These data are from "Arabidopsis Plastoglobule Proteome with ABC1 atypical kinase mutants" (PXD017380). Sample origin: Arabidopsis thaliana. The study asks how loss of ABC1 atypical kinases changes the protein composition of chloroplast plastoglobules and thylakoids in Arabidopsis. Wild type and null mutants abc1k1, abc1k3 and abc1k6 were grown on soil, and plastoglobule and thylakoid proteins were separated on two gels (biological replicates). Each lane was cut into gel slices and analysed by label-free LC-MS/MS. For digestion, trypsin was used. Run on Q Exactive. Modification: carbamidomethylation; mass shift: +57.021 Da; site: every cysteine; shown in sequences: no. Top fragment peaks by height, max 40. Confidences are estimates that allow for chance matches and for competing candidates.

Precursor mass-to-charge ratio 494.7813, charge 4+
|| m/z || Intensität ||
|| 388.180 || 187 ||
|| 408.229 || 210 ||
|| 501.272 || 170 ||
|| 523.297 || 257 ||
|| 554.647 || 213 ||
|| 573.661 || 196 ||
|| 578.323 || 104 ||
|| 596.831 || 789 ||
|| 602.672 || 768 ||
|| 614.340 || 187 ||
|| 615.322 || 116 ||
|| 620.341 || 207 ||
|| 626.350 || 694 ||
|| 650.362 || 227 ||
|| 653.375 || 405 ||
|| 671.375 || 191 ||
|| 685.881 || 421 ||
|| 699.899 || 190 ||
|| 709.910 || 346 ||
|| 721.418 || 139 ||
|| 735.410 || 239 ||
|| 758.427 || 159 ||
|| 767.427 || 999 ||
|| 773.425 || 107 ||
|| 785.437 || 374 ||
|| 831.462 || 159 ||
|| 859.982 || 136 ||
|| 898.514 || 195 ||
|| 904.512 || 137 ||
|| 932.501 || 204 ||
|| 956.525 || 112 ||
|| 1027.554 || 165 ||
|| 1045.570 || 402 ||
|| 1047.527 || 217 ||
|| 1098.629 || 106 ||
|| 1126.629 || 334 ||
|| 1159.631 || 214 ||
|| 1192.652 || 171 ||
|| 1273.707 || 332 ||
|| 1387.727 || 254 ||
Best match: VASGKDLLFVRPDAVFNK [very strong, 99%]
PTMs: none | Precursor error: +3.5 ppm | Matched intensity: 62% | Bond coverage: 12 of 17 | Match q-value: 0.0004 | Neutral mass: 1975.096 Da
Assignments:
ion	m/z
y3	408.229
y9++	523.297
y14+++	554.647
y15+++	573.661
y5	578.323
y10++	596.831
y16+++	602.672
y17+++	626.350
y11++	653.375
b7	671.375
b13++	699.899
y12++	709.910
b14++	735.410
y13-H2O++	758.427
y13++	767.427
y14++	831.462
y15++	859.982
y9-H2O	1027.554
y9	1045.570
y10	1192.652